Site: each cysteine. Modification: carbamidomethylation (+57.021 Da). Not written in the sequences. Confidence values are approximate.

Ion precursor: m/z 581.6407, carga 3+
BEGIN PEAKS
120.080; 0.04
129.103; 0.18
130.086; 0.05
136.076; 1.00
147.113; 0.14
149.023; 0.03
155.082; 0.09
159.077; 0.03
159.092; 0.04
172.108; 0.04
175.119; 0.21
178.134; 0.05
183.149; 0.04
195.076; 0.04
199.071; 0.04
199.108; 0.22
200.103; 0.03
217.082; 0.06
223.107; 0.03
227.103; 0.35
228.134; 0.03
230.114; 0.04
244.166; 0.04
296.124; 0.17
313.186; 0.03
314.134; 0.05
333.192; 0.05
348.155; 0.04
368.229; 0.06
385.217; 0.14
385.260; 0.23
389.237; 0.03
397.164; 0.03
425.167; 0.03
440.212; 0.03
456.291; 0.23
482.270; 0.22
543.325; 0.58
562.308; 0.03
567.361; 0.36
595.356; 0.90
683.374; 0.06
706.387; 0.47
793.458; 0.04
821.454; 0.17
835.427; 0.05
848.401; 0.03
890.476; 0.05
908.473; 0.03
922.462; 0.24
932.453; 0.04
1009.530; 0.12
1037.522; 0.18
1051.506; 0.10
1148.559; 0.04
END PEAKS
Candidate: RVEPLPESEYSAPLR
Match probability: 0.99
PTMs: none; Chemical formula: C77H123N21O25; Explained intensity: 83%; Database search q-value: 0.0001; Species: Escherichia coli; Observed mass: 1741.900 Da; Order not shown by the fragments: R1-E3, P13-L14
Fragment ions:
b(2)-17(2+) 120.08
imm Y 136.08
internal SA 159.08
y(1) 175.12
internal ES-18 199.07
internal EP-28 199.11
internal ES 217.08
internal EP 227.10
internal PES-18 296.12
internal PES 314.13
y(3)-17 368.23
b(3) 385.22
y(3) 385.26
y(4) 456.29
b(4) 482.27
y(5) 543.33
a(5) 567.36
b(5) 595.36
y(6) 706.39
a(7) 793.46
b(7) 821.45
y(7) 835.43
b(8)-18 890.48
b(8) 908.47
y(8) 922.46
a(9) 1009.53
b(9) 1037.52
y(9) 1051.51
y(10) 1148.56

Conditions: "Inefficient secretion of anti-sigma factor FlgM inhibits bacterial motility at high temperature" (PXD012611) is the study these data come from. The sample is from Escherichia coli. Recorded for this sample: run type: fraction series; material: cells; pool: peptides of all growth temperatures (37°C and 42°C); extract: high pH reversed-phase peptide fraction. Digestion was done with trypsin. Spectra were acquired on Q Exactive.